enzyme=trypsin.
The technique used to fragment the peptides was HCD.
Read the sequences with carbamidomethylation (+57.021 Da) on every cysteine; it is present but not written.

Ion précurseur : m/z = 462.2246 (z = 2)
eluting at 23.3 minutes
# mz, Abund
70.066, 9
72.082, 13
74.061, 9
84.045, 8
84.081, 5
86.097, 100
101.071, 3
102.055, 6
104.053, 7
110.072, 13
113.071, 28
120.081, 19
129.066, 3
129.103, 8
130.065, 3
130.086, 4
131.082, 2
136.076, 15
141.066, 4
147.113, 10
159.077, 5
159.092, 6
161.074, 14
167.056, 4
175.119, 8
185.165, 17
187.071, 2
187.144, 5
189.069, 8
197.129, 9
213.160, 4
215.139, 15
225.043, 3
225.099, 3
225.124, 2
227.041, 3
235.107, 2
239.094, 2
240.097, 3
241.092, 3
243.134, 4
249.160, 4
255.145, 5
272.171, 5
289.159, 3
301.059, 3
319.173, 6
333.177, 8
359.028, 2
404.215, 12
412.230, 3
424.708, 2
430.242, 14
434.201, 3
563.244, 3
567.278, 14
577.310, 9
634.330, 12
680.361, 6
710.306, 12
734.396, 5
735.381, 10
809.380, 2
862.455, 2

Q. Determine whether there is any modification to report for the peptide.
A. Negative.

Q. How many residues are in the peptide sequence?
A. Length: 9 residues.

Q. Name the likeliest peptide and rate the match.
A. GMTGFGTPR
Confidence in the match: 99%

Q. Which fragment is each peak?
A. 70.066 -> imm P; 74.061 -> imm T; 104.053 -> imm M; 120.081 -> imm F; 161.074 -> a2+; 175.119 -> y1+; 189.069 -> b2+; 255.145 -> y2-NH3+; 272.171 -> y2+; 289.159 -> y5++; 412.230 -> y4-H2O+; 424.708 -> y8-H2O++; 430.242 -> y4+; 577.310 -> y5+; 634.330 -> y6+; 735.381 -> y7+
Probably co-isolated: IVFEDGSR/2 at m/z 461.74, with 213.160 -> b2+; 319.173 -> y3+; 434.201 -> y4+; 563.244 -> y5+; 809.380 -> y7+